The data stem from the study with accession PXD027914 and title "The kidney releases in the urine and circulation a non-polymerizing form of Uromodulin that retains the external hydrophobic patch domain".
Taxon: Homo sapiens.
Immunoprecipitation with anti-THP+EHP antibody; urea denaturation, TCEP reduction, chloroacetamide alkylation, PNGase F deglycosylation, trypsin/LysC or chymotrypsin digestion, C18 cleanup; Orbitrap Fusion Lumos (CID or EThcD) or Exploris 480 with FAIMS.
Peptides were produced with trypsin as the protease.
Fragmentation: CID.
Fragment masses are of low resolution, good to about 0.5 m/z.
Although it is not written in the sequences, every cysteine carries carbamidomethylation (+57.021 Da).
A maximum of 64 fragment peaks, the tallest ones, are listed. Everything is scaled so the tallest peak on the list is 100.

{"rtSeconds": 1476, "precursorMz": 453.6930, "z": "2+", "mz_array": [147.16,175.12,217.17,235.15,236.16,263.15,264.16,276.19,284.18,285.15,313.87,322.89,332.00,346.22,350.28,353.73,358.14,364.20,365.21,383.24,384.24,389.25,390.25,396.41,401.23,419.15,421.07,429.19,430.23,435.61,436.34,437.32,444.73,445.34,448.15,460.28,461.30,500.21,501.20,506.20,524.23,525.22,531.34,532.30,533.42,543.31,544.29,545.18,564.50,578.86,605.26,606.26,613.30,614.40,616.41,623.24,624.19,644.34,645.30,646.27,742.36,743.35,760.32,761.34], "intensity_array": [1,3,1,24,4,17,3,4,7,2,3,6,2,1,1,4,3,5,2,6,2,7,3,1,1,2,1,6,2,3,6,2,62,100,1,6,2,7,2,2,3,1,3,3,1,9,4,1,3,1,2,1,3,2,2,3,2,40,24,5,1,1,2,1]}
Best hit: DFTCVHQ
Reliability: high, 99%
Calculated mass: 905.3702 Da | Bond coverage: 4 of 6 | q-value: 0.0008 | From protein: Plasma protease C1 inhibitor (SERPING1, P05155) | Observed mass: 905.371 Da | Specificity: one end was not made by the enzyme
Peak assignments: 235.15 -> a2, 263.15 -> b2, 284.18 -> y2, 364.20 -> b3, 383.24 -> y3, 384.24 -> y3 isotope, 444.73 -> precursor-H2O++, 524.23 -> b4, 543.31 -> y4, 544.29 -> y4 isotope, 623.24 -> b5, 644.34 -> y5